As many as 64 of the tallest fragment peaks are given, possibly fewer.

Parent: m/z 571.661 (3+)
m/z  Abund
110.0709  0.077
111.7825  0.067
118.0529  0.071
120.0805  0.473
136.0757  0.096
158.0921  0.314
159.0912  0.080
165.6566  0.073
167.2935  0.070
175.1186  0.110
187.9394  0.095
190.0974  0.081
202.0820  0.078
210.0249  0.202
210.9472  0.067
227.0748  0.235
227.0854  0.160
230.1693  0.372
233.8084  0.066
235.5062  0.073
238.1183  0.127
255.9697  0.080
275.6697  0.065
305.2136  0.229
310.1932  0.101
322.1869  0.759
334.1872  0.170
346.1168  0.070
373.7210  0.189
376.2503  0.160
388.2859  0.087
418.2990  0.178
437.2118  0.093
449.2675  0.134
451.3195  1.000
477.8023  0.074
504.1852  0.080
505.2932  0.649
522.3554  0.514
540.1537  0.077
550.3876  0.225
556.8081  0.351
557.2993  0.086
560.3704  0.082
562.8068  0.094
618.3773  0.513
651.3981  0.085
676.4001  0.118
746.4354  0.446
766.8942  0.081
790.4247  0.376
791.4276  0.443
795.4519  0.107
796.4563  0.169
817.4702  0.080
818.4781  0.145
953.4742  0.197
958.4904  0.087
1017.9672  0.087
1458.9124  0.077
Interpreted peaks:
mz,ion
451.3195,y1 +K(+304.21)
522.3554,y2 +A
651.3981,y3 +E
795.4519,y5 +GS
376.2503,b1 +(+304.21)-A
505.2932,b2 +E
618.3773,b3 +L
746.4354,b4 +Q
817.4702,b5 +A
305.2136,intact tag
Candidate peptides:
* (+304.21)-AELQATGSEAK(+304.21) - firm
Chemical formula: C61[13C]14H127N15[15N]4O25
Calculated mass: 1711.9602 Da
Explained intensity: 33%
Bonds covered: 9 of 10
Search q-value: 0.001
Measured neutral mass: 1711.961 Da
Order not shown by the fragments: G7-S8

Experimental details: The digest was prepared with trypsin. MS/MS acquired on Orbitrap Exploris 480. The software merged each recognised isotope cluster into one peak at charge 1.